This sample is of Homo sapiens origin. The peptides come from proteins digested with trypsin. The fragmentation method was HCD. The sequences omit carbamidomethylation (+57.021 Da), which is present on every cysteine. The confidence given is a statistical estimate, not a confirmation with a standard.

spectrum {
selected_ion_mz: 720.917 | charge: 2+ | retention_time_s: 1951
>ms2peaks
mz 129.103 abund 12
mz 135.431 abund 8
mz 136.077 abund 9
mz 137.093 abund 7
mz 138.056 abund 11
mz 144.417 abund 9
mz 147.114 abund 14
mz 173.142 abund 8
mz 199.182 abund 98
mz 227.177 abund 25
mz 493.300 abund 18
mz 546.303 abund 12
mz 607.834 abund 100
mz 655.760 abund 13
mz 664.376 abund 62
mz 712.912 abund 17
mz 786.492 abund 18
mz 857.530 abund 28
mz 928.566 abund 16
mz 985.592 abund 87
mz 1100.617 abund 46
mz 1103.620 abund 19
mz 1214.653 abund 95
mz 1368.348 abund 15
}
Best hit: IINDGAAILRQEK [0.99]
Chemical formula: C62H109N19O20; Theoretical neutral mass: 1439.8096 Da; Intensity explained: 83%; Bond coverage: 8 of 12; Protein: Serine/threonine-protein phosphatase 2B catalytic subunit gamma isoform (PPP3CC, P48454); Species: Homo sapiens; Measured neutral mass: 1439.819 Da; Order not fixed by the main ion series: I8-E12
Annotation:
607.834: y11²⁺
199.182: a2
1214.653: y11
985.592: y9
664.376: y12²⁺
1100.617: y10
857.530: y7
227.177: b2
493.300: y9²⁺
786.492: y6
928.566: y8
147.114: y1
129.103: y1-H2O